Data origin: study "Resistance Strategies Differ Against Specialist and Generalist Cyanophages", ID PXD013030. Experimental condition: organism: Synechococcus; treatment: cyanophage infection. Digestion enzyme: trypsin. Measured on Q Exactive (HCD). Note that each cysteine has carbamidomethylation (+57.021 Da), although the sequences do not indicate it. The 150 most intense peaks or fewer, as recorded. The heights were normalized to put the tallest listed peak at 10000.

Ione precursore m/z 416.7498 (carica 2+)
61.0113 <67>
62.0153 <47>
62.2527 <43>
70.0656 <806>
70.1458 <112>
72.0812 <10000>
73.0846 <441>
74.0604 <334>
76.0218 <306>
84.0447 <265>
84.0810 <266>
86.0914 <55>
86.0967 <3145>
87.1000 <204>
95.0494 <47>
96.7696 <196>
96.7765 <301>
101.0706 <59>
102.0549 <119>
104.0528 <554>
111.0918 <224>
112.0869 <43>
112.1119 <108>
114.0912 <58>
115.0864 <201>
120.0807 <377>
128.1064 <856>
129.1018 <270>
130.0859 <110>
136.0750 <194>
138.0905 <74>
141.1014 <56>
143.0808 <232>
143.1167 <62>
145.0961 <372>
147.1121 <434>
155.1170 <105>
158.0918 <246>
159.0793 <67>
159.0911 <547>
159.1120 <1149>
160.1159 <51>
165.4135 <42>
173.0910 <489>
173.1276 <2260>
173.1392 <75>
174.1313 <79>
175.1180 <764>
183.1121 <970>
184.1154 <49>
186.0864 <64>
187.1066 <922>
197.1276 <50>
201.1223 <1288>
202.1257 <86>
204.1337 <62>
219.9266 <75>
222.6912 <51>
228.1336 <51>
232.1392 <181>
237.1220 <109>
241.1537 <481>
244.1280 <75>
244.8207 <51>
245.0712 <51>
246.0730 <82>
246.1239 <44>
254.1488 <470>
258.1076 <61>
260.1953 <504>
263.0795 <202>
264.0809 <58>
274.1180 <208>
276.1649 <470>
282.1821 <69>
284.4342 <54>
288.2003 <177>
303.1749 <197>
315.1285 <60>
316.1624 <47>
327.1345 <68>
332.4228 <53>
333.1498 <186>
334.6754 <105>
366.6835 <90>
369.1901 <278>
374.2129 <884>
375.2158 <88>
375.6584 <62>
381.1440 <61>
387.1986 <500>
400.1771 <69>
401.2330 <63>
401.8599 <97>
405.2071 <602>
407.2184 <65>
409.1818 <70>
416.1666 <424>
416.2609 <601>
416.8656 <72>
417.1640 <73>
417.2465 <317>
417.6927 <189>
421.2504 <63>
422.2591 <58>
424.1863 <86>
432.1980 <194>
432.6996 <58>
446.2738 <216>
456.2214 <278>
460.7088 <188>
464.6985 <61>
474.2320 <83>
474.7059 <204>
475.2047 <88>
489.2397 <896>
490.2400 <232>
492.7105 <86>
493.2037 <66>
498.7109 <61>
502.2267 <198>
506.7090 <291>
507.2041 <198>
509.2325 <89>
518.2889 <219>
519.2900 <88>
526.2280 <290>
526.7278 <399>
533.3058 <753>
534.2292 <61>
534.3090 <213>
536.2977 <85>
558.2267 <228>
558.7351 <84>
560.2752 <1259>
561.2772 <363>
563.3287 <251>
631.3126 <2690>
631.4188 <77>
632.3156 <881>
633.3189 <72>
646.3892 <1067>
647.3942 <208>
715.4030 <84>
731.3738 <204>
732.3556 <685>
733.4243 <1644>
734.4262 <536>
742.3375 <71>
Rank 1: VSLSWLK
Confidence: 0.98
Modifications: none; Formula: C40H65N9O10; Cleavages seen: 6 of 6; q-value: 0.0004; Measured neutral mass: 831.485 Da
Peak labels: 147.1121 -> y_1, 260.1953 -> y_2, 446.2738 -> y_3, 533.3058 -> y_4, 646.3892 -> y_5, 733.4243 -> y_6, 187.1066 -> b_2, 129.1018 -> y_1-H2O, 130.0859 -> y_1-NH3, 715.4030 -> y_6-H2O, 282.1821 -> b_3-H2O, 159.1120 -> a_2, 173.1276 -> internal-SL-CO, 183.1121 -> internal-SL-H2O, 201.1223 -> internal-SL, 246.1239 -> internal-SW-CO, 274.1180 -> internal-SW, 369.1901 -> internal-LSW-H2O, 387.1986 -> internal-LSW, 474.2320 -> internal-SLSW, 72.0812 -> Imm-V, 84.0810 -> Imm-K-NH3, 86.0967 -> Imm-L/I, 159.0911 -> Imm-W, 73.0846 -> Imm-V 13C, 87.1000 -> Imm-L/I 13C, 160.1159 -> a_2 13C, 174.1313 -> internal-SL-CO 13C, 184.1154 -> internal-SL-H2O 13C, 202.1257 -> internal-SL 13C, 534.3090 -> y_4 13C, 647.3942 -> y_5 13C, 734.4262 -> y_6 13C